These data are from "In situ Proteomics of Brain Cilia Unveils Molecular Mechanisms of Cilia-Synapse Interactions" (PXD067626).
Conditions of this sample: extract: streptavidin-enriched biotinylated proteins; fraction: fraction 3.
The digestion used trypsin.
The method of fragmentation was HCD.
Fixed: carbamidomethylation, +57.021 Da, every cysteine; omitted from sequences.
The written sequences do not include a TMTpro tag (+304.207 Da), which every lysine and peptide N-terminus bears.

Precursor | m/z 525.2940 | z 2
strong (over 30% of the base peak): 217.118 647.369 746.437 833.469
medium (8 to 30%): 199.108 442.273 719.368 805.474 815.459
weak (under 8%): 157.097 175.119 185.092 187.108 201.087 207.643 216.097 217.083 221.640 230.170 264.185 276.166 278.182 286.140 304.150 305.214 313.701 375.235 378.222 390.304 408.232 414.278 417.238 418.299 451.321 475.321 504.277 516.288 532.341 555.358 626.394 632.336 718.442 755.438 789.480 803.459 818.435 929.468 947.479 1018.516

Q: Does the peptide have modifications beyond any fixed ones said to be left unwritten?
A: None.

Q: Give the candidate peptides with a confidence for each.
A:
  LGGDVSPT (very high)

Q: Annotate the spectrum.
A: 157.10 int(SP-CO); 185.09 int(SP); 187.11 int(VS); 199.11 y2-H2O; 217.12 y2; 286.14 y3-H2O; 304.15 y3; 305.21 intact tag; 390.30 a1; 418.30 b1; 475.32 b2; 516.29 precursor-H2O++; 532.34 b3; 647.37 b4; 718.44 a5; 746.44 b5; 805.47 a6; 815.46 b6-H2O; 833.47 b6

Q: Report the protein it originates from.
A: Microtubule-associated protein 1B (Map1b, P14873), residues 1492 to 1499.

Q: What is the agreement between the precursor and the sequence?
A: Taking 525.2935 as the calculated m/z, the error equals +0.9 ppm.

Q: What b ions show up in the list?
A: b1, b2, b3, b4, b5 and b6.

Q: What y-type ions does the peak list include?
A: y2 and y3.